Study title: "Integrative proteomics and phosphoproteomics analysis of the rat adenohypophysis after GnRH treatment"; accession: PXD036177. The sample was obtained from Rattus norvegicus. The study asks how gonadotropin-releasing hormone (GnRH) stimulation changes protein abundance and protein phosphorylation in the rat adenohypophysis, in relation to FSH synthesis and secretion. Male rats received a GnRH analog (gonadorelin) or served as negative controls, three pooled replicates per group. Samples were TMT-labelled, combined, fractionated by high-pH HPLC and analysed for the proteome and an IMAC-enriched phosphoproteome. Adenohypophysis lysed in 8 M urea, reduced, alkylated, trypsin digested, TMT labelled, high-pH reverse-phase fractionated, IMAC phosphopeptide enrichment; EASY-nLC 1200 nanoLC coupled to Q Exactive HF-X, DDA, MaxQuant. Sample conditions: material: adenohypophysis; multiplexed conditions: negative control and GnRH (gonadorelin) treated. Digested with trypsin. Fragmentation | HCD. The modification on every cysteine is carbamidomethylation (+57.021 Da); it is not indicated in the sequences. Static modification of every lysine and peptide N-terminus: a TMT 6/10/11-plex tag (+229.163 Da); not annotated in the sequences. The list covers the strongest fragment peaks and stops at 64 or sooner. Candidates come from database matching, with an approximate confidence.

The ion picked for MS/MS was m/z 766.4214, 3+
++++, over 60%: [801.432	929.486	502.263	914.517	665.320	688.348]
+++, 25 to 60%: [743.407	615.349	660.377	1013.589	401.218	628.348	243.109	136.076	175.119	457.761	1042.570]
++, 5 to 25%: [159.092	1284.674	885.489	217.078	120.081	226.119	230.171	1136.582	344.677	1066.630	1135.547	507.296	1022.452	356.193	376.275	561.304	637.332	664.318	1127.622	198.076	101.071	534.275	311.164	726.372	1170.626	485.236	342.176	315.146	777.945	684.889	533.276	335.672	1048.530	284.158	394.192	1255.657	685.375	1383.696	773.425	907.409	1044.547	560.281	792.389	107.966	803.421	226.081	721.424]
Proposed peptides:
* DNTQLLVNQLWQLPTER	99%
PTMs: only the fixed ones | Chemical formula: C99[13C]4H166N27[15N]O31 | Precursor mass error: +2.0 ppm | Matched intensity: 55% | Backbone bonds with an ion: 11 of 16 | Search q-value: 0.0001 | Protein: Ribosome biogenesis regulatory protein homolog (Rrs1, A1A5P2) | Protein's organism: Rattus norvegicus | Order not fixed by the main ion series: D1-Q4, P14-E16
Identified fragments:
101.07 Imm-Q
159.09 Imm-W
175.12 y(1)
230.17 tag ion
243.11 internal NQ
315.15 internal WQ
342.18 internal VNQ
356.19 internal NQL
485.24 y(4)-NH3
502.26 y(4)
615.35 y(5)
688.35 b(4)
743.41 y(6)
801.43 b(5)
914.52 b(6)
929.49 y(7)
1013.59 b(7)
1042.57 y(8)
1127.62 b(8)
1170.63 y(9)
1284.67 y(10)